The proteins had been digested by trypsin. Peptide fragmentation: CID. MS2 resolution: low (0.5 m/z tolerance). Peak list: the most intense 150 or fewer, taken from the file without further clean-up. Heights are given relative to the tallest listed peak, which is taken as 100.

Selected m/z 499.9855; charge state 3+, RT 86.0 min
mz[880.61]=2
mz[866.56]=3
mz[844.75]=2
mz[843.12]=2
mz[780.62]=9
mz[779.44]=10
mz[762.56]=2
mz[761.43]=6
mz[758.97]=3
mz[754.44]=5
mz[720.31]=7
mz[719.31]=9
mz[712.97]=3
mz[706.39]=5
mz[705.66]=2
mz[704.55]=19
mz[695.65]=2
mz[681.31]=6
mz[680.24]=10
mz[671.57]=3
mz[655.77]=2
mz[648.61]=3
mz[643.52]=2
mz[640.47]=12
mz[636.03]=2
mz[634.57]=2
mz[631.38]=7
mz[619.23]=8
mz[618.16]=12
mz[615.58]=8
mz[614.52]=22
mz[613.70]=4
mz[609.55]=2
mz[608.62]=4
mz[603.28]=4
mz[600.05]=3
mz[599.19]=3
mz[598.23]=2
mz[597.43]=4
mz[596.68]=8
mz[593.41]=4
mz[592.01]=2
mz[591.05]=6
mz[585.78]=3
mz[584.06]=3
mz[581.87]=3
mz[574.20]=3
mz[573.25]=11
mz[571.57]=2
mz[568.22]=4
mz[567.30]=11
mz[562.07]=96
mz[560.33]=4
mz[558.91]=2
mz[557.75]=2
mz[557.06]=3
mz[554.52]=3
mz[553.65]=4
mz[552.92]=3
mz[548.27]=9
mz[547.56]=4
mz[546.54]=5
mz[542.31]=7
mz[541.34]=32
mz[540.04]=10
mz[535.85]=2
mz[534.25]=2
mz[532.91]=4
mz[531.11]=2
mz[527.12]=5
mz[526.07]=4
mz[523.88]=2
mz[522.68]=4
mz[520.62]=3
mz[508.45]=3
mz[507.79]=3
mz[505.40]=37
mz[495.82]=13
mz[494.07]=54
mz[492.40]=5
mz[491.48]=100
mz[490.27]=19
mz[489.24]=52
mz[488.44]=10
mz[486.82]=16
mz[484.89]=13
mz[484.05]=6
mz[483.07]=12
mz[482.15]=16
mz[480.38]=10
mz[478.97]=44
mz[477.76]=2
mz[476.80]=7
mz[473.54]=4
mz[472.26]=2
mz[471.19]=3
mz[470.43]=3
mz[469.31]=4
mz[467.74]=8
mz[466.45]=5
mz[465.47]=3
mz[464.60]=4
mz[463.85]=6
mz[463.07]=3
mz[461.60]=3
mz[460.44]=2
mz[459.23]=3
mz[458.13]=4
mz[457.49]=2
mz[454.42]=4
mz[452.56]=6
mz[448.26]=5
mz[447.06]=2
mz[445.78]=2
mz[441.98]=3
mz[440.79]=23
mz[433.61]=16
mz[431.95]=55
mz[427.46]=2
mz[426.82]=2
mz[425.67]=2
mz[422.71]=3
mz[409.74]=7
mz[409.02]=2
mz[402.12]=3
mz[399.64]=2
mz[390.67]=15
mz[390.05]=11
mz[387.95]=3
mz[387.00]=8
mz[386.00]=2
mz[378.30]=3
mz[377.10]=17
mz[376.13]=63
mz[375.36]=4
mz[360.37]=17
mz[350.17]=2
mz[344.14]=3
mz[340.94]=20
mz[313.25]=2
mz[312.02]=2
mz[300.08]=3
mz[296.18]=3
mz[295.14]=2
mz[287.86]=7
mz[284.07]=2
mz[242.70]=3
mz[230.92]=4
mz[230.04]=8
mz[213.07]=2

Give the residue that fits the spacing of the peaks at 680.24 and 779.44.
A difference of 99.20 is observed; it matches valine (V), residue mass 99.07.

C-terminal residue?
K, that is, lysine.

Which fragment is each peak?
562.07 b8 2+, 376.13 y1, 431.95 b6-H2O 2+, 494.07 prec-H2O 3+, 489.24 y2, 505.40 b7 2+, 440.79 b6 2+, 340.94 b4 2+, 490.27 y2 13C, 377.10 y1 13C, 360.37 y4 2+, 390.67 b5 2+, 618.16 y3, 567.30 b3, 779.44 b5, 680.24 b4, 719.31 y4, 568.22 b3 13C

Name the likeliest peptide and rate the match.
[TMT6plex]-HTVLVTELK[TMT6plex], 98%